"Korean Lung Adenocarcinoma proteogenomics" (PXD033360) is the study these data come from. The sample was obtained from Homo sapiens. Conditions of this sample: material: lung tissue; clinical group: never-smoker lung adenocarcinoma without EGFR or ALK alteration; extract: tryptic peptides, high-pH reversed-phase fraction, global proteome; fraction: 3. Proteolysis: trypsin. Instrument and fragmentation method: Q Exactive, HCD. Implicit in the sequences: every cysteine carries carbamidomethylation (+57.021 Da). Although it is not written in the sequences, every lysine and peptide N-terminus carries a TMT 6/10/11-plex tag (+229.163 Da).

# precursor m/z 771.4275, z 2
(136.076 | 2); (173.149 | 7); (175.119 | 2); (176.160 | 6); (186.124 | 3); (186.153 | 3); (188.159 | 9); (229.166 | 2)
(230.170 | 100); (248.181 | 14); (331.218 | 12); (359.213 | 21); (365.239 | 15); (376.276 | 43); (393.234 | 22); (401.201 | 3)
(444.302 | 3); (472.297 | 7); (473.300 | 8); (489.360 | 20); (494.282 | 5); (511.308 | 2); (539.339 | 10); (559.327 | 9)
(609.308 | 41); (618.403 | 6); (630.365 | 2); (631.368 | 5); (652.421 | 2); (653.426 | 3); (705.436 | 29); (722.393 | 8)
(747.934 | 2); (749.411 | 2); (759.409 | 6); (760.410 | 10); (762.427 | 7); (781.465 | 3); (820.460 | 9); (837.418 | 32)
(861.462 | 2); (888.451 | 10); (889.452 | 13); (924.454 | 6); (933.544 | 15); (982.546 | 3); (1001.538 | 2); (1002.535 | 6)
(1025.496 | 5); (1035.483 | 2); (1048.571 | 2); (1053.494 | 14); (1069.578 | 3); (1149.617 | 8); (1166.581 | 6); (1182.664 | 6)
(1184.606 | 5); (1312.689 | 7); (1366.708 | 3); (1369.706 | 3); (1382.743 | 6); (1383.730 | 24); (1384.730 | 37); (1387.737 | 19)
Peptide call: YTDLDSELK
Reliability: 0.99
Mods: only the fixed ones
Share of listed intensity explained: 57%
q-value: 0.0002
Protein match: E3 ubiquitin-protein ligase RNF213 (RNF213, Q63HN8)
Protein positions: 1314-1322
Species: Homo sapiens
Stretches of unproven order: none
Assigned peaks: intact tag (230.170), y1 (376.276), b3 (609.308), b5 (837.418), y4 (705.436), b1 (393.234), y2 (489.360), y6 (933.544), a1 (365.239), b7 (1053.494), y5 (820.460), b4 (722.393), y8 (1149.617), prec-H2O(2+) (762.427), b8 (1166.581), b6 (924.454), y3 (618.403), b2 (494.282), a7 (1025.496), y7 (1048.571), b7-H2O (1035.483), Imm-Y (136.076)
Another precursor seems to contribute: ELSAEELYK (2+, m/z 770.44): b2 (472.297), y2 (539.339), b3 (559.327), b4 (630.365), y3 (652.421), b5 (759.409), y4 (781.465), b6 (888.451), b7 (1001.538)